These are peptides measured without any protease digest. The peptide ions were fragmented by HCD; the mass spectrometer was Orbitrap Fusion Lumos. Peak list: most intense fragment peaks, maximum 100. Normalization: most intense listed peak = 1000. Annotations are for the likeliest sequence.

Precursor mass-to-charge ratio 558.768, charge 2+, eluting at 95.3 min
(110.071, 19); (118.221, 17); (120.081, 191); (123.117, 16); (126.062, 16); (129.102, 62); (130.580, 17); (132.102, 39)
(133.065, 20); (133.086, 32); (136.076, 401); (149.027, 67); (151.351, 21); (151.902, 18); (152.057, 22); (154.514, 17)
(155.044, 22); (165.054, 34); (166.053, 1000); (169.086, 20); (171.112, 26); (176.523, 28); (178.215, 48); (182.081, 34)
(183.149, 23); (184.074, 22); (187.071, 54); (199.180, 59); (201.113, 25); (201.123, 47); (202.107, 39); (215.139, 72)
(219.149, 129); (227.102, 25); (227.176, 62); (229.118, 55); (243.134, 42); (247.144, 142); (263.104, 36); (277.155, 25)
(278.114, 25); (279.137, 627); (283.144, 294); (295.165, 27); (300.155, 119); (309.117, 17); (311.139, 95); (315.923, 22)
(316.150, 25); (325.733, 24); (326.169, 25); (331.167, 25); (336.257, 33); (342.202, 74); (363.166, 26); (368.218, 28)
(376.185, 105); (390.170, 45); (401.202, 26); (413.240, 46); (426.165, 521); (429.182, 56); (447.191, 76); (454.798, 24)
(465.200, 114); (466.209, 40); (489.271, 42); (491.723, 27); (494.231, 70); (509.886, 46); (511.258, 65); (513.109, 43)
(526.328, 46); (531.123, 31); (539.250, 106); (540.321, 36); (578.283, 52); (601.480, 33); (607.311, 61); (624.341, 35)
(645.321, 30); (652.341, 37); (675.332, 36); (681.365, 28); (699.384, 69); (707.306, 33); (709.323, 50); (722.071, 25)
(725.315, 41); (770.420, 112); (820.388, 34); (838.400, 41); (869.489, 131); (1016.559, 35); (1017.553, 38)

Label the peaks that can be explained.
166.053 is y1, 279.137 is y2, 465.200 is y4, 578.283 is y5, 311.139 is b2, 426.165 is b3, 539.250 is b4, 652.341 is b5, 838.400 is b7, 215.139 is y2-CH4SO, 390.170 is y3-H2O, 401.202 is y4-CH4SO, 447.191 is y4-H2O, 820.388 is b7-H2O, 283.144 is a2, 511.258 is a4, 624.341 is a5, 171.112 is internal LG, 187.071 is internal GE, 199.180 is internal LL-CO, 201.123 is internal DL-CO, 227.176 is internal LL, 229.118 is internal DL, 243.134 is internal EL, 263.104 is internal FD, 300.155 is internal LGE, 342.202 is internal DLL, 376.185 is internal FDL, 413.240 is internal LLGE, 489.271 is internal FDLL, 120.081 is Imm-F, 136.076 is Imm-Y

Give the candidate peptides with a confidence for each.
{"YFDLLGELM[+15.9949]": "high, 99%"}

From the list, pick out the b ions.
b2, b3, b4, b5 and b7.

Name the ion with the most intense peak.
At m/z 166.053 the ion is y1, which denotes the last residue (M), charge 1+.

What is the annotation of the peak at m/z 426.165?
That peak, m/z 426.165, is b3: the first 3 residues (YFD), charge 1+.